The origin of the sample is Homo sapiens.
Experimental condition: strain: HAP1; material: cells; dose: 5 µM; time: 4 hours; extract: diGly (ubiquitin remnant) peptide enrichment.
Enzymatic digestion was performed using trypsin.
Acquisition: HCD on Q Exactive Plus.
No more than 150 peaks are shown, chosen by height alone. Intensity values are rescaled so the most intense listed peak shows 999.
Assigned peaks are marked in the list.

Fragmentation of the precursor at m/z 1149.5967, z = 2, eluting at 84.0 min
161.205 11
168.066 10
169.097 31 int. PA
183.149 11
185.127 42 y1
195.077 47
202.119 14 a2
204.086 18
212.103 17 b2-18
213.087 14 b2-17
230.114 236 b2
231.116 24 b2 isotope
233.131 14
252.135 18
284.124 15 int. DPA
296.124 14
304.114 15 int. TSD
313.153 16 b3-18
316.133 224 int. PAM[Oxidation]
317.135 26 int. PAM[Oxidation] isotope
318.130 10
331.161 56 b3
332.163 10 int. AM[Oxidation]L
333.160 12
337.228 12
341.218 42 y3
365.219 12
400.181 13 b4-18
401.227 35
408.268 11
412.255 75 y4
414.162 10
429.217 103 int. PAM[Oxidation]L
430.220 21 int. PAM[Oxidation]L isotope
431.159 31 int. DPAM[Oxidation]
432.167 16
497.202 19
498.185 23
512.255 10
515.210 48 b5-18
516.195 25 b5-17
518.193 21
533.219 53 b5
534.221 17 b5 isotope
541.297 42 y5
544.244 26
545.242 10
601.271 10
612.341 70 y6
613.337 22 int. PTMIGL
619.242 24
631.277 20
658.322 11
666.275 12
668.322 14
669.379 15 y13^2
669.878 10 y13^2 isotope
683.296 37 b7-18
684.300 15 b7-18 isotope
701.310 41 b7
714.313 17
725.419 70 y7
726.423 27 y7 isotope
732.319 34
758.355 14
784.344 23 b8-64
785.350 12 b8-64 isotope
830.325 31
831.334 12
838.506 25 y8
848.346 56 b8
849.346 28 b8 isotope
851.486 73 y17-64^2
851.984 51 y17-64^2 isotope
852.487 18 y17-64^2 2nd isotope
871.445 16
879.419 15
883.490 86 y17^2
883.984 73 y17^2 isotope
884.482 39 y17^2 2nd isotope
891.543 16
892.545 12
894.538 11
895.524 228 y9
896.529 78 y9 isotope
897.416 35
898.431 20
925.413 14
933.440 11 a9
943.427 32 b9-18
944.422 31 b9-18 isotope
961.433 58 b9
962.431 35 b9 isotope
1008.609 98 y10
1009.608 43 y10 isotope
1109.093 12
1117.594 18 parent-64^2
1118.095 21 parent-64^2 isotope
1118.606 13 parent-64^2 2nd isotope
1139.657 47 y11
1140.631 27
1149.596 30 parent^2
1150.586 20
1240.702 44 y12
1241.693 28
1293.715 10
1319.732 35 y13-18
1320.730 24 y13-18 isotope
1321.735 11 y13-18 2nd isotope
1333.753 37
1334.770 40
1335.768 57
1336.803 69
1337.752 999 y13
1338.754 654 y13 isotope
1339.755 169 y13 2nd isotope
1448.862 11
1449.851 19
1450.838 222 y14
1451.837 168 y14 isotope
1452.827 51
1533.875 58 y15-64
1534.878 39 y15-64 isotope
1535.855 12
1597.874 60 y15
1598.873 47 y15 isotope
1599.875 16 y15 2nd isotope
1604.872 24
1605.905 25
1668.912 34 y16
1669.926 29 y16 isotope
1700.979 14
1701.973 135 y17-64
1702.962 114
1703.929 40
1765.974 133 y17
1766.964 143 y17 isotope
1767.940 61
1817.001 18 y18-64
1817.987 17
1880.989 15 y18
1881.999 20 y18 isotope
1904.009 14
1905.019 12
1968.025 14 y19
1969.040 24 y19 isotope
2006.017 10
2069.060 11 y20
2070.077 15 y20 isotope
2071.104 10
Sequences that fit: {"TQTSDPAM[Oxidation]LPTMIGLLAEAGVR[Label:13C(6)15N(4)]": "99%"}
Modified residues: oxidation on M8 and a heavy SILAC label on R22 | Molecular formula: C91[13C]6H166N22[15N]4O33S2 | Calculated mass: 2297.1635 Da | Backbone bonds with an ion: 19 of 21 | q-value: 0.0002 | Residues whose order the peaks leave open: T1-Q2, G20-V21